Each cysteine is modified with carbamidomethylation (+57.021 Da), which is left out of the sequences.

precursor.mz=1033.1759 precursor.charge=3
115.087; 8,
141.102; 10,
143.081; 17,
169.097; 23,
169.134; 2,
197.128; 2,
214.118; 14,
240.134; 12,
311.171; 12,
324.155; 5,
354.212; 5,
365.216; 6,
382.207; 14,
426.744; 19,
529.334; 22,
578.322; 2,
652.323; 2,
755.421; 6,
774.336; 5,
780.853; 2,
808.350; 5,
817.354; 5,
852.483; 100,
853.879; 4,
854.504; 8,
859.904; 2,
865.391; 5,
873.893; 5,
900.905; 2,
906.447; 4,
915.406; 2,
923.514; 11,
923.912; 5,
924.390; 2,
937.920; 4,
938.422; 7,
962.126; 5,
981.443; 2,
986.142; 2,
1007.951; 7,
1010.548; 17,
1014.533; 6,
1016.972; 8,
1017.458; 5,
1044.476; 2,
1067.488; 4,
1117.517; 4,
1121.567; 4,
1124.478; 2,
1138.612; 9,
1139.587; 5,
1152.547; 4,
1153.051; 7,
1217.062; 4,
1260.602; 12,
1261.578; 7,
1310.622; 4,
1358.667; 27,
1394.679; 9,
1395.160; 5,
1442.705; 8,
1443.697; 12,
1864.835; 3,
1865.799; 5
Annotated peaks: 115.087 = a2, 141.102 = internal-AP-CO, 143.081 = b2, 169.097 = internal-AP, 169.134 = internal-PV-CO, 197.128 = internal-PV, 214.118 = b3, 240.134 = internal-AAP, 311.171 = b4, 324.155 = internal-PPE, 354.212 = a5, 365.216 = internal-PAPV, 382.207 = b5, 426.744 = y8++, 529.334 = y5, 578.322 = b7, 755.421 = y7, 852.483 = y8, 915.406 = b18-NH3++, 923.514 = y9, 923.912 = b18++, 1010.548 = y10, 1044.476 = b20++, 1067.488 = y19++, 1121.567 = y11-NH3, 1138.612 = y11, 1152.547 = y21++, 1153.051 = y21++ iso1, 1217.062 = y22++, 1260.602 = y23++, 1358.667 = y25++, 1442.705 = y27++
Interpretation: AAAPAPVSEAVCRTSMCSIQSAPPEPATLK
Confidence in the match: 99%
Alternatives: none found
PTMs: only the fixed ones | Monoisotopic mass: 3096.5042 Da | Explained intensity: 72% | Bond coverage: 15 of 29 | From protein: Calpastatin (CAST, P20810) | Location: 397-426 | Taxon: Homo sapiens | Measured neutral mass: 3096.506 Da

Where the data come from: This one is from Homo sapiens. Recorded for this sample: material: colorectal tissue, microdissected cells (FFPE); clinical group: adenoma. The peptides come from proteins digested with trypsin. The spectra were recorded with HCD fragmentation.